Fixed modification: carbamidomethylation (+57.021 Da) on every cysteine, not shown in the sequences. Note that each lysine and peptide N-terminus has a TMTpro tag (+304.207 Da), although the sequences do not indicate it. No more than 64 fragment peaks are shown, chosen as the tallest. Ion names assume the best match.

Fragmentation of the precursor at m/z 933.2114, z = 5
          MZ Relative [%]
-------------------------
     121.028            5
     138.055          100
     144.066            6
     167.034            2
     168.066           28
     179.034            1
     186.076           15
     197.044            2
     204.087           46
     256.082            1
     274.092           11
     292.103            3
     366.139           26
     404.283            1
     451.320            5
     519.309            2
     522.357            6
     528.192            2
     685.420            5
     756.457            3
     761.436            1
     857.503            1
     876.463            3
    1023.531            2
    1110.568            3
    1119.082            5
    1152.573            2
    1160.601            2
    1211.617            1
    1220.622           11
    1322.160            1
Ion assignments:
138.055 HexNAc fragment oxonium
144.066 HexNAc fragment oxonium
168.066 HexNAc-2H2O oxonium
186.076 HexNAc-H2O oxonium
204.087 HexNAc oxonium
274.092 NeuAc-H2O oxonium
292.103 NeuAc oxonium
366.139 HexHexNAc oxonium
404.283 b(1)
451.320 y(1)
519.309 b(2)
522.357 y(2)
528.192 Hex2HexNAc oxonium
685.420 y(3)
756.457 y(4)
761.436 b(4)
857.503 y(5)
876.463 b(5)
1023.531 b(6)
1119.082 Y0(2+)
1152.573 b(7)
1220.622 Y1(2+)
1322.160 Y2(2+)
Top candidate: VDLEDFENNTAYAK plus an N-glycan near 2425 Da; its composition is open, highly likely
Precursor neutral mass: 4661.021 Da

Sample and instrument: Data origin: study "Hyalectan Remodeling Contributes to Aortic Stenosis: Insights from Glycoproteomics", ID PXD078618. The sample under study is from Homo sapiens. Conditions of this sample: material: aortic valve leaflet; extract: guanidine HCl extract, glycopeptide enriched (HILIC-Z); multiplexed groups: control valve, noncalcified and calcified regions of diseased valve, pooled reference. Digestion: trypsin. Mass spectrometer Orbitrap Ascend, fragmentation HCD.